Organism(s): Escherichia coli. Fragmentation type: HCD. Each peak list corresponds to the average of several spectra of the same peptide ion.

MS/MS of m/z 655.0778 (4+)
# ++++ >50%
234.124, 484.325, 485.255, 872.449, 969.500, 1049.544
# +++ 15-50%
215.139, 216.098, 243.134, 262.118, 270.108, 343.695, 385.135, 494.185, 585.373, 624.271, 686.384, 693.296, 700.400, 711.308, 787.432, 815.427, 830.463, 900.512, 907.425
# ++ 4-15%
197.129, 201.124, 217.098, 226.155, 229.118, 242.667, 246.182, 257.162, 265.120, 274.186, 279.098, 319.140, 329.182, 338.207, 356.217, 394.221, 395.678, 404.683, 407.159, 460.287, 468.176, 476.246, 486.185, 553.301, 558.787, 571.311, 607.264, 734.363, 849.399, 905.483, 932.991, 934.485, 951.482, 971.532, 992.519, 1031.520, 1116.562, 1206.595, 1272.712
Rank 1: NHDTGVSPVFAGGV(+15.99)EYAITPEIATR (prob. 90%)
Mods: oxidation on V14 | Monoisotopic mass: 2616.2820 Da | Bond coverage: 9 of 24 | Protein: Outer membrane protein A (ompA, P0A910) | Protein's organism: Escherichia coli
Identified fragments:
343.695 y6^2
394.221 y7^2
395.678 b8-18^2
404.683 b8^2
460.287 y4
468.176 b4
571.311 y5-18
624.271 b6
686.384 y6
693.296 b7-18
711.308 b7
787.432 y7
900.512 y8
905.483 y17^2
907.425 b9